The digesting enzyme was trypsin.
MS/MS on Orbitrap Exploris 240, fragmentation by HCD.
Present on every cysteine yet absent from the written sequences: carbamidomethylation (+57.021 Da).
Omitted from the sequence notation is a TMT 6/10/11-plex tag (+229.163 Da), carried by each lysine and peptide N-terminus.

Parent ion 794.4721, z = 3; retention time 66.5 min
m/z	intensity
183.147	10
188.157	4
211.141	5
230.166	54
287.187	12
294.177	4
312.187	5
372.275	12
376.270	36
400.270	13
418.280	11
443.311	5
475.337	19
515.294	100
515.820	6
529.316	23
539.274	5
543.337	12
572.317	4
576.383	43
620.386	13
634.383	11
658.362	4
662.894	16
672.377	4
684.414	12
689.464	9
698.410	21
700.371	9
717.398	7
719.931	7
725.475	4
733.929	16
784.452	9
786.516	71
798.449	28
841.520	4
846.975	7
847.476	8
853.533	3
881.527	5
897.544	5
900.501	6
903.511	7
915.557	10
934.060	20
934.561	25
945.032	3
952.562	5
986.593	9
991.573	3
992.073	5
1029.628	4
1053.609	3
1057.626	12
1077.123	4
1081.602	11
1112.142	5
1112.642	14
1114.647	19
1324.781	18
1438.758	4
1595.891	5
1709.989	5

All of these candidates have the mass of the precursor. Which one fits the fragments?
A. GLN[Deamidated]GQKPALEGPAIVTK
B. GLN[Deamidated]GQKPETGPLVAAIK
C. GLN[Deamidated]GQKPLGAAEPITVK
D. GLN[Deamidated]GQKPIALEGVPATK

Option C.

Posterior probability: 0.99
Identified fragments:
| m/z | ion |
|---|---|
| 376.270 | y1 |
| 475.337 | y2 |
| 576.383 | y3 |
| 689.464 | y4 |
| 786.516 | y5 |
| 915.557 | y6 |
| 986.593 | y7 |
| 1114.647 | y9 |
| 841.520 | y12²⁺ |
| 934.060 | y14²⁺ |
| 991.573 | y15²⁺ |
| 287.187 | b1 |
| 400.270 | b2 |
| 515.294 | b3 |
| 572.317 | b4 |
| 700.371 | b5 |
| 1057.626 | b6 |
| 529.316 | b6²⁺ |
| 634.383 | b8²⁺ |
| 1324.781 | b9 |
| 662.894 | b9²⁺ |
| 698.410 | b10²⁺ |
| 733.929 | b11²⁺ |
| 1595.891 | b12 |
| 798.449 | b12²⁺ |
| 846.975 | b13²⁺ |
| 903.511 | b14²⁺ |
| 897.544 | y6-H2O |
| 945.032 | b15-H2O²⁺ |
| 372.275 | a2 |
| 672.377 | a5 |
| 1029.628 | a6 |
| 183.147 | PL-CO internal |
| 211.141 | PL internal |
| 294.177 | PIT-H2O internal |
| 312.187 | PIT internal |
| 539.274 | PLGAAE internal |
| 543.337 | GQK internal |
| 658.362 | N[Deamidated]GQK internal |
| 230.166 | tag ion |
| 847.476 | b13²⁺ iso1 |
| 934.561 | y14²⁺ iso1 |
| 992.073 | y15²⁺ iso1 |